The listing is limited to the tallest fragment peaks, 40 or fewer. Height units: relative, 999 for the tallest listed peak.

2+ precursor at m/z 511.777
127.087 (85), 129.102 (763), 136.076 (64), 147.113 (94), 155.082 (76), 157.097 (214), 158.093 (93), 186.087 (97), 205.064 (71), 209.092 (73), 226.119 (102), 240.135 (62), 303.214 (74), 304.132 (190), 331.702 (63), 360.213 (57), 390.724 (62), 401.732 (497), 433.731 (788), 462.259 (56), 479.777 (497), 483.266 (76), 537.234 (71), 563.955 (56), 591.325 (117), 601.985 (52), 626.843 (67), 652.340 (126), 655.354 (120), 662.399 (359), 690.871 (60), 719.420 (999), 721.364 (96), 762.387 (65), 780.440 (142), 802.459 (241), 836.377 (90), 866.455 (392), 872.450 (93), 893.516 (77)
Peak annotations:
| m/z | ion |
|---|---|
| 127.087 | internal GP-28 |
| 129.102 | a2 |
| 136.076 | Imm-Y |
| 147.113 | y1 |
| 155.082 | internal GP |
| 157.097 | b2 |
| 205.064 | internal M[Oxidation]G |
| 240.135 | b3-64 |
| 303.214 | y2 |
| 304.132 | b3 |
| 331.702 | y5^2+ |
| 360.213 | y6^2+ |
| 401.732 | y7-64^2+ |
| 433.731 | y7^2+ |
| 479.777 | prec-64^2+ |
| 483.266 | y8^2+ |
| 662.399 | y5 |
| 719.420 | y6 |
| 802.459 | y7-64 |
| 866.455 | y7 |
Candidate sequences:
1. GVM[Oxidation]GPYVRK | 99%
Modified residues: oxidation on M3
Chemical formula: C45H75N13O12S
Explained intensity: 77%
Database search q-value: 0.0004
Precursor neutral mass: 1021.539 Da
Residues whose order the peaks leave open: P5-V7

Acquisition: Biological source: Homo sapiens. Sample details: extract: HLA-I bound peptides (immunoprecipitation). Undigested sample; no protease applied. Mass spectrometer: Orbitrap Fusion Lumos. Fragmentation method: HCD.